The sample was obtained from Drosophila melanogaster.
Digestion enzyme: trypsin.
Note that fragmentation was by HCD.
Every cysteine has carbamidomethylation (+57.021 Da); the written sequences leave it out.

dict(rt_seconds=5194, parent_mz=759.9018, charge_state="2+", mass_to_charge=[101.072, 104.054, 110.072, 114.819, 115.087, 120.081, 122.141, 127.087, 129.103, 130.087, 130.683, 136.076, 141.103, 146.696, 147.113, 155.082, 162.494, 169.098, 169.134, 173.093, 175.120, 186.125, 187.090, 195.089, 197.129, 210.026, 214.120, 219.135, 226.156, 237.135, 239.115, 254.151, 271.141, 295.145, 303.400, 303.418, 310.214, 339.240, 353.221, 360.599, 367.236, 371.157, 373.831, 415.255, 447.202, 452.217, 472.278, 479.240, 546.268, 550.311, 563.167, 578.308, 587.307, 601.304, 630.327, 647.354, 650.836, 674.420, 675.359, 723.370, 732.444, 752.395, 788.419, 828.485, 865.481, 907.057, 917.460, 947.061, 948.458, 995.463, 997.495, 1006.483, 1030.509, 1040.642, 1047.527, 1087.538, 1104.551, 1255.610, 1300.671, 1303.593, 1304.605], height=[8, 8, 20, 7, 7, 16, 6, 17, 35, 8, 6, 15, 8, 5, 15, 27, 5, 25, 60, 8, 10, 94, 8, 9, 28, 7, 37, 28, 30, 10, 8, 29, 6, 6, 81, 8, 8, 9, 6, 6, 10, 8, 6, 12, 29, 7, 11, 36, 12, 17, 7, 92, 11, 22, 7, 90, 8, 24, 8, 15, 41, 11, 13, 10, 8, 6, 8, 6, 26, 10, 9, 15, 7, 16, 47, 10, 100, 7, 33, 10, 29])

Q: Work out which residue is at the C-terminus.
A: That is serine (S).

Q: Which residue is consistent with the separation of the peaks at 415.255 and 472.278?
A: Spacing 57.023 -> glycine (G), residue mass 57.021.

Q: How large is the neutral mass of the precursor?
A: 1517.789 Da, i.e. (m/z − 1.00728) × 2.

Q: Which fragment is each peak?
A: 110.072 Imm-H, 186.125 a2, 214.120 b2, 219.135 y2, 254.151 internal-VPG, 310.214 internal-PVI, 353.221 internal-VGPV, 367.236 internal-GPVI, 371.157 internal-PGTD, 415.255 y4, 472.278 y5, 479.240 b5, 550.311 a6, 578.308 b6, 601.304 b13^2, 650.836 b14^2, 675.359 b7, 948.458 b10, 1030.509 b11-17, 1047.527 b11, 1104.551 b12, 1300.671 b14

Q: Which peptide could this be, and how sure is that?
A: VNAGHVPGTDVGPVIS (firm)

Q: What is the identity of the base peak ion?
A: The ion at m/z 1104.551 is b12, corresponding to the first 12 residues (VNAGHVPGTDVG), charge 1+.

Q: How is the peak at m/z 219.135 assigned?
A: The ion y2 gives the peak at m/z 219.135; it corresponds to the last 2 residues (IS), charge 1+.

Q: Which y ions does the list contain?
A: y2, y4 and y5.

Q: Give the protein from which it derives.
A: Probable methylmalonate-semialdehyde/malonate-semialdehyde dehydrogenase [acylating], mitochondrial (CG17896, Q7KW39), residues 331 to 346; number of other genes with the same peptide: 2.